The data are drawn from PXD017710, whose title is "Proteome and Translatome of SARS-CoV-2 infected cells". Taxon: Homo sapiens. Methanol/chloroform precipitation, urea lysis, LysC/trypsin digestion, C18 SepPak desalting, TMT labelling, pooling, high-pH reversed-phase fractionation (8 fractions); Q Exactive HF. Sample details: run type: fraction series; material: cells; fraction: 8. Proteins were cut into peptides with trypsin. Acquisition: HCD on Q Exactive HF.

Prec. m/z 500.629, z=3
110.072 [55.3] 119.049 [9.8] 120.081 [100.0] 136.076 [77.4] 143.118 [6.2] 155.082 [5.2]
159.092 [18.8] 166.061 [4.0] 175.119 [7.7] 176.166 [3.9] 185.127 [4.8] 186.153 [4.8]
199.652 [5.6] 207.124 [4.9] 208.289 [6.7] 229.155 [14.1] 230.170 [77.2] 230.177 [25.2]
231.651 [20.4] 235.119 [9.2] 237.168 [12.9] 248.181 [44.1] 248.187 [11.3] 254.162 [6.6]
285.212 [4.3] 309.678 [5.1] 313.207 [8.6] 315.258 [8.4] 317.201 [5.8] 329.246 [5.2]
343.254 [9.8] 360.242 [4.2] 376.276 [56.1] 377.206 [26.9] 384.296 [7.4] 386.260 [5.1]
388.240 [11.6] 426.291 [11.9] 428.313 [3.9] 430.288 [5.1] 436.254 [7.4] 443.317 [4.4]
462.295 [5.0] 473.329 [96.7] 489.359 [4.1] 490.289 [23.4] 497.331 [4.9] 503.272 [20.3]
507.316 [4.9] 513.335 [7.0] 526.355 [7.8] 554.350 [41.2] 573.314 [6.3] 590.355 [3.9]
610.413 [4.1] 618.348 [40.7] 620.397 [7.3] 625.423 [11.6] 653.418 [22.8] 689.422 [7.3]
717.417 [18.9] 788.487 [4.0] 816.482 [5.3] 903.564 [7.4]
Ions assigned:
- 120.08: F immonium
- 136.08: Y immonium
- 230.17: intact tag
- 237.17: y2++
- 376.28: y1+
- 377.21: b1+
- 426.29: b2-CH4SO+
- 462.30: a2+
- 473.33: y2+
- 490.29: b2+
- 554.35: b3-CH4SO+
- 590.36: a3+
- 618.35: b3+
- 620.40: y3+
- 653.42: b4-CH4SO+
- 689.42: a4+
- 717.42: b4+
- 816.48: b5-CH4SO+
ID: [+229.1629]-M[+15.9949]IQVYFPK[+229.1629] (confidence 0.99)
Molecular formula: C66[13C]8H116N12[15N]2O16S; Monoisotopic mass: 1498.8624 Da; Share of listed intensity explained: 59%; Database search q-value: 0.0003; Observed mass: 1498.865 Da; Residues the ladder does not order: none